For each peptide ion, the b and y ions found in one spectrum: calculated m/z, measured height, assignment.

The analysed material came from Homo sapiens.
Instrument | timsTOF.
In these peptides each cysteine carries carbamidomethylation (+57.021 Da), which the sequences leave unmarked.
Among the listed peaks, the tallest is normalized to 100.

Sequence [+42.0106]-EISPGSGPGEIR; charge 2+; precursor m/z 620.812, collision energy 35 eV
288.203	75	y2
469.229	100	b4
715.373	91	y7
869.448	39	y9
956.480	80	y10
1069.564	55	y11

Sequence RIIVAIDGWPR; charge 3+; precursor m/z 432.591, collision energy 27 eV
270.192	17	b2
272.172	23	y2
383.277	17	b3
458.251	14	y3
482.345	41	b4
515.273	52	y4
553.382	38	b5
630.299	100	y5
666.466	20	b6
743.383	23	y6
814.421	39	y7
838.515	9	b8

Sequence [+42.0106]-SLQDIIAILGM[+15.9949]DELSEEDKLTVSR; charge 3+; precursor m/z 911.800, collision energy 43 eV
409.740	87	y7(2+)
462.267	58	y4
575.351	34	y5
638.841	44	y11(2+)
703.362	79	y12(2+)
703.446	69	y6
760.876	100	y13(2+)
818.473	17	y7
862.904	44	y15(2+)
1076.558	17	y9
1163.590	50	y10

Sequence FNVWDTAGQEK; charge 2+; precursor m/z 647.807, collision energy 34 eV
262.119	47	b2
276.155	4	y2
361.187	16	b3
404.214	7	y3
461.235	15	y4
532.273	19	y5
547.266	5	b4
633.320	33	y6
662.293	4	b5
748.347	66	y7
763.341	2	b6
834.378	2	b7
891.400	1	b8
934.427	100	y8
1019.458	1	b9
1033.495	26	y9
1147.538	10	y10
1148.501	2	b10

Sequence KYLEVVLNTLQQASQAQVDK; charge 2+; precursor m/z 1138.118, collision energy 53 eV
292.166	38	b2
489.267	60	y4
534.292	36	b4
560.304	9	y5
633.361	29	b5
688.362	100	y6
732.429	37	b6
775.394	50	y7
845.513	28	b7
846.432	9	y8
959.556	44	b8
974.490	82	y9
1060.604	46	b9
1102.549	32	y10
1173.688	43	b10
1215.633	37	y11
1543.807	29	y14

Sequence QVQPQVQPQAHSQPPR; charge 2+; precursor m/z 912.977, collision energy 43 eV
356.193	32	b3
369.224	86	y3
453.246	54	b4
584.315	77	y5
680.373	79	b6
792.411	67	y7
905.484	100	b8
1017.522	74	y9
1145.581	45	y10
1469.761	22	y13

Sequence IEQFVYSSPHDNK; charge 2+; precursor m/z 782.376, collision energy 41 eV
243.134	28	b2
261.156	37	y2
371.193	62	b3
376.183	22	y3
513.242	35	y4
518.261	88	b4
610.294	92	y5
617.329	21	b5
697.326	70	y6
780.393	9	b6
784.358	79	y7
867.425	6	b7
947.422	100	y8
1046.490	67	y9
1188.568	2	b10
1193.559	13	y10
1303.595	14	b11
1321.617	12	y11
1450.660	9	y12

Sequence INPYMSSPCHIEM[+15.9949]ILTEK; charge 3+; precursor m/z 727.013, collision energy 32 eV
377.203	39	y3
488.250	34	b4
693.841	100	y11(2+)
737.357	27	y12(2+)
780.873	44	y13(2+)
846.394	73	y14(2+)
927.925	77	y15(2+)
976.452	70	y16(2+)
1033.473	50	y17(2+)

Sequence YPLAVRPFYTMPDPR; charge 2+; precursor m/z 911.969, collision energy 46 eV
261.123	18	b2
272.172	100	y2
374.207	33	b3
544.313	3	b5
700.414	14	b6
944.535	4	b8
1107.599	26	b9
1123.524	10	y9
1208.646	19	b10
1551.766	21	b13

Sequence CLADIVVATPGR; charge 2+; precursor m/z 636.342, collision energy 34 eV
274.122	46	b2
329.193	35	y3
345.159	60	b3
430.241	43	y4
460.186	54	b4
501.278	78	y5
573.270	47	b5
600.346	40	y6
672.339	25	b6
699.415	39	y7
812.499	100	y8
927.526	39	y9
998.563	21	y10

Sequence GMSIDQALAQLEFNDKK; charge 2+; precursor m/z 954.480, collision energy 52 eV
504.212	60	b5
504.278	78	y4
632.271	29	b6
651.346	100	y5
703.308	100	b7
780.389	9	y6
816.392	87	b8
887.429	43	b9
893.473	67	y7
1021.531	23	y8
1092.568	66	y9
1205.652	29	y10
1276.690	40	y11